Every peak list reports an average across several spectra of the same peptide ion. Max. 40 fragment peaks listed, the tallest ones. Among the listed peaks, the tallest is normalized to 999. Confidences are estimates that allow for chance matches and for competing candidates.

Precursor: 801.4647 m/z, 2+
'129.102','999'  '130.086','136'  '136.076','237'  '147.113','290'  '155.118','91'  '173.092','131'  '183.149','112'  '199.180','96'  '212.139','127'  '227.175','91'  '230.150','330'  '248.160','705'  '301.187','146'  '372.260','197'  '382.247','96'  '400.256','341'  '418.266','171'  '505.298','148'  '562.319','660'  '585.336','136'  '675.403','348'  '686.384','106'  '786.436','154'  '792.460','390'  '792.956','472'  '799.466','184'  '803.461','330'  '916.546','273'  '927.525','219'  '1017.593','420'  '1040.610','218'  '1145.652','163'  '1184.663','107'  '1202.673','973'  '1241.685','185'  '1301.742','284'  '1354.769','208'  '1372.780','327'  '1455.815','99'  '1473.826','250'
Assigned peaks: 147.113 -> y1 +K, 248.160 -> y2 +T, 418.266 -> y4 +GI, 505.298 -> y5 +S, 562.319 -> y6 +G, 675.403 -> y7 +I, 803.461 -> y8 +Q, 916.546 -> y9 +I, 1017.593 -> y10 +T, 1145.652 -> y11 +Q, 1202.673 -> y12 +G, 1301.742 -> y13 +V, 1372.780 -> y14 +A, 1473.826 -> y15 +T, 230.150 -> b2 +KT, 301.187 -> b3 +A, 400.256 -> b4 +V, 585.336 -> b6 +GQ, 686.384 -> b7 +T, 799.466 -> b8 +I, 927.525 -> b9 +Q, 1040.610 -> b10 +I, 1184.663 -> b12 +GS, 1241.685 -> b13 +G, 1354.769 -> b14 +I, 1455.815 -> b15 +T, 129.102 -> y1-18, 130.086 -> y1-17, 786.436 -> y8-17, 212.139 -> b2-18, 382.247 -> b4-18, 372.260 -> a4, 792.460 -> precursor-18(2+), 792.956 -> precursor-17(2+), 173.092 -> TA internal
Best match: KTAVGQTIQIGSGITK
Estimated probability: 99%
Not ruled out: none
Modified residues: none; Monoisotopic mass: 1600.9148 Da; Stretches of unproven order: none

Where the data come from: The sample was prepared from Escherichia coli. The spectra were recorded with HCD fragmentation.